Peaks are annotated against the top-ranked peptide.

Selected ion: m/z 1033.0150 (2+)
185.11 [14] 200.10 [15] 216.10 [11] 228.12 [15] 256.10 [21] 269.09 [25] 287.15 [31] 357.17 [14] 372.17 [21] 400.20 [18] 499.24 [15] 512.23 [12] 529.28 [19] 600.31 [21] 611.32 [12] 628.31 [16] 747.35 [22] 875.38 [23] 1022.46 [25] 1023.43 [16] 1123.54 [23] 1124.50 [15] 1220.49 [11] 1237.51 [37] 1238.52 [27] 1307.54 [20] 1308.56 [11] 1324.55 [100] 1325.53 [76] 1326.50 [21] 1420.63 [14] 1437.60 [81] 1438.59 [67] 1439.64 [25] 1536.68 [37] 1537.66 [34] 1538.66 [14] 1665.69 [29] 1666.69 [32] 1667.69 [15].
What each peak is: 185.11 = y1; 256.10 = y2; 269.09 = b3-18; 287.15 = b3; 372.17 = a4; 400.20 = b4; 499.24 = y4; 512.23 = b5-17; 529.28 = b5; 600.31 = y5; 611.32 = b6-17; 628.31 = b6; 747.35 = y6; 875.38 = y7; 1022.46 = y8; 1023.43 = y8 M+1; 1123.54 = y9; 1124.50 = y9 M+1; 1220.49 = y10-17; 1237.51 = y10; 1238.52 = y10 M+1; 1307.54 = y11-17; 1308.56 = y11-17 M+1; 1324.55 = y11; 1325.53 = y11 M+1; 1420.63 = y12-17; 1437.60 = y12; 1438.59 = y12 M+1; 1536.68 = y13; 1537.66 = y13 M+1; 1665.69 = y14; 1666.69 = y14 M+1
Putative peptide: ATNIEVLSNTFQFTNEAR[+10.0083]
Probability correct: 99%
Theoretical neutral mass: 2064.0152 Da | Error: +0.1 ppm | Bonds covered: 14 of 17 | Observed mass: 2064.015 Da

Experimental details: Biological source: Homo sapiens. The instrument was Orbitrap Fusion. Fragments were measured at unit resolution, so match them within 0.5 m/z.